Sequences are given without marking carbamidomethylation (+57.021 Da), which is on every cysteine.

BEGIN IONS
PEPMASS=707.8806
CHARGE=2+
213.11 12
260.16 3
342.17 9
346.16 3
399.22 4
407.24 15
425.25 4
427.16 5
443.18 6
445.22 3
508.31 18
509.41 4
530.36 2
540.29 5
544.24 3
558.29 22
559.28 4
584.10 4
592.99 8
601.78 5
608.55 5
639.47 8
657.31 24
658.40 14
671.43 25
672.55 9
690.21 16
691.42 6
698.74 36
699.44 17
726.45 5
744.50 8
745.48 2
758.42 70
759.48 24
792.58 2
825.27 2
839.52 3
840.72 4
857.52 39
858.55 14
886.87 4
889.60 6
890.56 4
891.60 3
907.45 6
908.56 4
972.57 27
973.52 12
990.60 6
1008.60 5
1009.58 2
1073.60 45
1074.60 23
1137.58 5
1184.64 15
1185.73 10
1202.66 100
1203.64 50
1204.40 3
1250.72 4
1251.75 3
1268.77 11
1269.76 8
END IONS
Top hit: VIETDVSYTFIK (firm)
Modifications: none | Calculated monoisotopic mass: 1413.7391 Da | Mass error: +5.3 ppm | Explained intensity: 87% | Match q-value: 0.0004 | Residues whose order the peaks leave open: V1-I2
Assigned peaks: {"260.16": "y2", "407.24": "y3", "508.31": "y4", "671.43": "y5", "758.42": "y6", "857.52": "y7", "972.57": "y8", "1073.60": "y9", "1202.66": "y10", "601.78": "y10^2", "213.11": "b2", "342.17": "b3", "443.18": "b4", "558.29": "b5", "657.31": "b6", "744.50": "b7", "907.45": "b8", "1008.60": "b9", "1268.77": "b11", "839.52": "y7-H2O", "1184.64": "y10-H2O", "592.99": "y10-H2O^2", "425.25": "b4-H2O", "540.29": "b5-H2O", "639.47": "b6-H2O", "726.45": "b7-H2O", "990.60": "b9-H2O", "1137.58": "b10-H2O", "1250.72": "b11-H2O", "530.36": "a5", "698.74": "precursor-H2O^2", "509.41": "y4 M+1", "559.28": "b5 M+1", "672.55": "y5 M+1", "745.48": "b7 M+1", "759.48": "y6 M+1", "858.55": "y7 M+1", "908.56": "b8 M+1", "973.52": "y8 M+1", "1009.58": "b9 M+1", "1074.60": "y9 M+1", "1185.73": "y10-H2O M+1", "1203.64": "y10 M+1", "1251.75": "b11-H2O M+1", "1269.76": "b11 M+1"}

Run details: Sample organism: Populus tremula x Populus alba. The sample: strain: INRA 717-1B4; material: leaf; extract: chitin bead affinity pull-down, SDS-PAGE gel slice in-gel tryptic digest. The protein sample was treated with trypsin for digestion. Measurements were performed with LTQ Orbitrap Velos as the instrument. Low-resolution MS/MS; allow 0.5 m/z on fragment masses.